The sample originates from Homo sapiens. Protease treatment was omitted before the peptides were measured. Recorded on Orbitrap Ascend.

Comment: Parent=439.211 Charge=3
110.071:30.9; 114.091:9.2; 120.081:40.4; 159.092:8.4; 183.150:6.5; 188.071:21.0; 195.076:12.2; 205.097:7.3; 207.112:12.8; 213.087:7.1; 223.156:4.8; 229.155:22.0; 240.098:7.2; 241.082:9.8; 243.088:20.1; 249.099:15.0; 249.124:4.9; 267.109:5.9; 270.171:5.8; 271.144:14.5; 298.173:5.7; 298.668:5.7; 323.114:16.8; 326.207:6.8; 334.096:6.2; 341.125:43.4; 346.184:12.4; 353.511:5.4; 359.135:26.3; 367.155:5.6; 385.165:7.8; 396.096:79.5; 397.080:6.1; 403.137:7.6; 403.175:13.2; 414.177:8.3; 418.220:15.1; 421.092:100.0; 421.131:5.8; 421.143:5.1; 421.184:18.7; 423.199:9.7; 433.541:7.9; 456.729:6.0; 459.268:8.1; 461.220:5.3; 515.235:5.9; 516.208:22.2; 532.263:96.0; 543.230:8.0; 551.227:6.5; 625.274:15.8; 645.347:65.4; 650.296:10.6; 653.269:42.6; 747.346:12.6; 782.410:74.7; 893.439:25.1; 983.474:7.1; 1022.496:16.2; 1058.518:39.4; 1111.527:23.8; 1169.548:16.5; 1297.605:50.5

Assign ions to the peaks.
m/z 205.097: y1+
m/z 418.220: y3+
m/z 532.263: y4+
m/z 645.347: y5+
m/z 782.410: y6+
m/z 1058.518: y8+
m/z 353.511: y8+++
m/z 1111.527: b9+
m/z 515.235: y4-NH3+
m/z 893.439: y7-H2O+
m/z 1169.548: y9-H2O+
m/z 240.098: b2-H2O+
m/z 241.082: b2-NH3+
m/z 516.208: b4-H2O+
m/z 653.269: b5-H2O+
m/z 249.099: internal EH-H2O
m/z 267.109: internal EH
m/z 414.177: internal FEH
m/z 110.071: Imm-H
m/z 120.081: Imm-F
m/z 159.092: Imm-W

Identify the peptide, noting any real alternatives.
{"QEFEHINGRW": "high"}